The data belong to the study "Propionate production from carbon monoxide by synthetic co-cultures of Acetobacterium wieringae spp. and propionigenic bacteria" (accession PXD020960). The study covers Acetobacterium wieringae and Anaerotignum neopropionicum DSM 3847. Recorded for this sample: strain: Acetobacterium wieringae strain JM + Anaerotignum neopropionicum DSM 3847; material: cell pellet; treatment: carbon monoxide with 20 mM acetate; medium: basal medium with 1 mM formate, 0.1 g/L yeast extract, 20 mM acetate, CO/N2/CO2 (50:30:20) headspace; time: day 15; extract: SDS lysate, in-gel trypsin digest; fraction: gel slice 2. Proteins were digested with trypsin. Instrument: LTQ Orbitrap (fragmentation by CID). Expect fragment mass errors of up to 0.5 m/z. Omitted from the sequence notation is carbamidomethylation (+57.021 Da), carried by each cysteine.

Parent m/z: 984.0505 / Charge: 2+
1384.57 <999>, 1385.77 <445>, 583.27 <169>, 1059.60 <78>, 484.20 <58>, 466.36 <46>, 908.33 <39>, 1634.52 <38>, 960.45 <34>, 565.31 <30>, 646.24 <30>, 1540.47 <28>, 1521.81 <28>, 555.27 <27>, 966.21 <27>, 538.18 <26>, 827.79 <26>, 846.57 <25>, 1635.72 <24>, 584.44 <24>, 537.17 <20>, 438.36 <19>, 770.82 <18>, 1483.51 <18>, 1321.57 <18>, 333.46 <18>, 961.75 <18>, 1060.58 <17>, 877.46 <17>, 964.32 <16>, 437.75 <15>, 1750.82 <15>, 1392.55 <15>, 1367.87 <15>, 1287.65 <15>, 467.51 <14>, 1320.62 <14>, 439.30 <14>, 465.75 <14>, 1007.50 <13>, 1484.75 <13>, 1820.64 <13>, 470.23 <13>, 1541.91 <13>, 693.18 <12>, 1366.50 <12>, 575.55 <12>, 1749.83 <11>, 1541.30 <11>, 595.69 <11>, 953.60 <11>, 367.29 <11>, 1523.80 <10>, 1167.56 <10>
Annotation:
1384.57: y13
1385.77: y13 isotope
583.27: b6
1059.60: y10
484.20: b5
466.36: b5-H2O
908.33: b9
960.45: y9
565.31: b6-H2O
646.24: y6
1521.81: b15
555.27: a6
827.79: y16++
846.57: y8
584.44: b6 isotope
1060.58: y10 isotope
467.51: b5-H2O isotope
First choice: VDVLGVPEVVNSLAELDAK
Posterior probability: 0.90
Modifications: none
Calculated mass: 1966.0623 Da
Precursor mass error: +12.3 ppm
Share of listed intensity explained: 78%
Taxon: Acetobacterium wieringae
Observed mass: 1966.086 Da
Stretches of unproven order: V1-V3, L4-G5, P7-V9, S12-L13, A14-E15, L16-K19